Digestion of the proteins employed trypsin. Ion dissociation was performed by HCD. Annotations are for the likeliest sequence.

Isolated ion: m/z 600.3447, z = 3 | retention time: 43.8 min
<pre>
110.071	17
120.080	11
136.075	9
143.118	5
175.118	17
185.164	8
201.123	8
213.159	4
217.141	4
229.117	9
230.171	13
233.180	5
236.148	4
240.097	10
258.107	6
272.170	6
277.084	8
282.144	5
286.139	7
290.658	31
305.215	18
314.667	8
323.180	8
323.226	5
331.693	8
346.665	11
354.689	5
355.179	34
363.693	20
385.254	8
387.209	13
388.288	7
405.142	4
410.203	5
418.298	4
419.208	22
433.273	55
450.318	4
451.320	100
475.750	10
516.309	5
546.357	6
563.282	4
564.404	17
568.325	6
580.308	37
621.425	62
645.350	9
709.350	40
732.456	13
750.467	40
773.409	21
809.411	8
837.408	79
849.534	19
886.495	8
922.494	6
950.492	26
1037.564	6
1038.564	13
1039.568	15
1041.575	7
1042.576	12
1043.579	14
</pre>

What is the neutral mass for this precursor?
Mass (neutral) 1798.012 Da, computed as (m/z − 1.00728) × 3.

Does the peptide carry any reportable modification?
Yes, the peptide is modified: a TMTpro tag on the N-terminus, oxidation on M2 and a TMTpro tag on K10.

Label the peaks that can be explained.
mz,ion
451.320,y1
564.404,y2
621.425,y3
750.467,y4
849.534,y5
433.273,b1
580.308,b2
709.350,b3
837.408,b4
950.492,b5
732.456,y4-H2O
516.309,b2-CH4SO
563.282,b2-NH3
645.350,b3-CH4SO
773.409,b4-CH4SO
886.495,b5-CH4SO
809.411,a4
922.494,a5
185.164,int(IV-CO)
201.123,int(VE-CO)
213.159,int(IV)
229.117,int(VE)
240.097,int(EQ-H2O)
258.107,int(EQ)
277.084,int(M(+15.99)E)
286.139,int(VEG)
405.142,int(M(+15.99)EQ)
305.215,tag ion

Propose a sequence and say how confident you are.
* (+304.21)-QM(+15.99)EQIVEGIK(+304.21) - 0.99